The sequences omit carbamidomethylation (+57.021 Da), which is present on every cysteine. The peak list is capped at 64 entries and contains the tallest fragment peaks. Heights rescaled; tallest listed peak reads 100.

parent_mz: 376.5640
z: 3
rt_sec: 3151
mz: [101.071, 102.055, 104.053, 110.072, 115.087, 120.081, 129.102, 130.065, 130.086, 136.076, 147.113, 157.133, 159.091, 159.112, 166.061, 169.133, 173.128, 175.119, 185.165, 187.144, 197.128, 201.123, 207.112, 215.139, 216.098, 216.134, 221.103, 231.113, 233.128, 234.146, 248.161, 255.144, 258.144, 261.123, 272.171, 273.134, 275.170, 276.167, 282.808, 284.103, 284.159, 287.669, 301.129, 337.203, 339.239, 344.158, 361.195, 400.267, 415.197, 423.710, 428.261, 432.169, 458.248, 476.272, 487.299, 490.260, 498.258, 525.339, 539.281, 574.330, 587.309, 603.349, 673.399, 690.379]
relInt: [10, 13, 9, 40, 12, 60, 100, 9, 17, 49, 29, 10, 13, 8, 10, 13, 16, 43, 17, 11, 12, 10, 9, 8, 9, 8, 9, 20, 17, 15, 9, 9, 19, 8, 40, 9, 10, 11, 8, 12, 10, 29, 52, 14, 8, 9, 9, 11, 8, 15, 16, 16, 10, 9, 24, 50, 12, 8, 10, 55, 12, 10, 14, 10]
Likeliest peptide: KLPVSLSQQK (prob. 90%)
PTMs: none
Formula: C50H90N14O15
Monoisotopic mass: 1126.6710 Da
Mass error: -0.7 ppm
Bonds covered: 6 of 9
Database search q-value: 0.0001
Neutral mass: 1126.670 Da
Order taken from the database: K1-P3, S7-Q8
Identified fragments: 101.071 imm(Q), 129.102 y1-H2O, 130.086 y1-NH3, 147.113 y1, 258.144 y2-NH3, 275.170 y2, 339.239 b3, 490.260 y4, 525.339 b5, 603.349 y5, 690.379 y6
Further peaks fit a co-eluting peptide: YHMATKPYTIVSSKPR/5 at m/z 376.60, with 175.119 y1, 272.171 y2, 301.129 b2, 400.267 y3, 432.169 b3, 487.299 y4, 574.330 y5, 673.399 y6

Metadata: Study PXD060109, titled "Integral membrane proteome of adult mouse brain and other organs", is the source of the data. Derived from Mus musculus. Recorded for this sample: genotype: wild type; material: spleen; extract: integral membrane fraction (carbonate-extracted); time: adult. Peptides were produced with trypsin as the protease.